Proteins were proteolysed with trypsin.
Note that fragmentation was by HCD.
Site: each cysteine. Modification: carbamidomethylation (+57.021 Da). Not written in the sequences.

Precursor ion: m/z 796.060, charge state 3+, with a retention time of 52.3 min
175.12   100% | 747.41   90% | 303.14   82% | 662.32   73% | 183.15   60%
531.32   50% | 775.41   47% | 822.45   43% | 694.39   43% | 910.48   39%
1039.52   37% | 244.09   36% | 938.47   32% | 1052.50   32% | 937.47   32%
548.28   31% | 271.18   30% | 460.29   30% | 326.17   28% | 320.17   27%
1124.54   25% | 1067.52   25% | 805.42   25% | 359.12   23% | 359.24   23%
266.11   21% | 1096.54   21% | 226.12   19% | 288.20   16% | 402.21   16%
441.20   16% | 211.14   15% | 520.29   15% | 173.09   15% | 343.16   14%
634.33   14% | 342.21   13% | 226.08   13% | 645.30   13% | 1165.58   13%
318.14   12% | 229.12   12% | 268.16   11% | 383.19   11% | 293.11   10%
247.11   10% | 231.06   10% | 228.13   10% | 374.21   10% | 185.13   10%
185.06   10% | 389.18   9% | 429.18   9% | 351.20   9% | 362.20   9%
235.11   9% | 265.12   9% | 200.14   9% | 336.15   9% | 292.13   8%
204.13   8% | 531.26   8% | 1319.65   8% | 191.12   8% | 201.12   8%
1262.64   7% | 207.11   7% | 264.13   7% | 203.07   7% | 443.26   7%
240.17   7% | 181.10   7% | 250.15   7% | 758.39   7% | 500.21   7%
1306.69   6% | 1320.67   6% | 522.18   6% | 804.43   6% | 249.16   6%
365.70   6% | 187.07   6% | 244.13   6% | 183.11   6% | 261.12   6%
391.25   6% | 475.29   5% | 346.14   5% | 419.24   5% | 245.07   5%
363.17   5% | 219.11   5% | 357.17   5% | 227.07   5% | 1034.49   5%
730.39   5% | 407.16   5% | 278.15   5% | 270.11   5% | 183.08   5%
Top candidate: YRVENLYEGPLDDQYATAIR (confident)
Matched intensity: 88%; Bonds covered: 18 of 19; Measured neutral mass: 2385.158 Da; Residues the ladder does not order: Y1-R2
Fragment assignments: internal AT = 173.09; y1 = 175.12; internal PL-CO = 183.15; internal AI = 185.13; internal EG = 187.07; internal NL-CO = 200.14; internal VE-CO = 201.12; internal DD-CO = 203.07; internal YA-CO = 207.11; internal PL = 211.14; internal EN-H2O = 226.08; internal ATA-H2O = 226.12; internal NL = 228.13; internal VE = 229.12; internal DD = 231.06; internal YA = 235.11; internal EN = 244.09; internal ATA = 244.13; internal QY-CO = 264.13; internal YE-CO = 265.12; internal GPL = 268.16; y2-NH3 = 271.18; y2 = 288.20; internal QY = 292.13; internal YE = 293.11; b2-NH3 = 303.14; internal YAT-H2O = 318.14; b2 = 320.17; internal PLD = 326.17; internal YAT = 336.15; y3-NH3 = 342.21; internal VEN = 343.16; internal ENL = 357.17; internal DDQ = 359.12; y3 = 359.24; internal QYA = 363.17; internal GPLD = 383.19; a3 = 391.25; b3-NH3 = 402.21; internal DQY = 407.16; b3 = 419.24; internal PLDD = 441.20; y4-NH3 = 443.26; y4 = 460.29; a4 = 520.29; internal DDQY = 522.18; b4-NH3 = 531.26; y5 = 531.32; b4 = 548.28; a5 = 634.33; b5-NH3 = 645.30; b5 = 662.32; y6 = 694.39; a6 = 747.41; b6-NH3 = 758.39; b6 = 775.41; y7-H2O = 804.43; y7-NH3 = 805.42; y7 = 822.45; a7 = 910.48; y8 = 937.47; b7 = 938.47; y9-H2O = 1034.49; a8 = 1039.52; y9 = 1052.50; b8 = 1067.52; a9 = 1096.54; b9 = 1124.54; y10 = 1165.58; y11 = 1262.64; y12 = 1319.65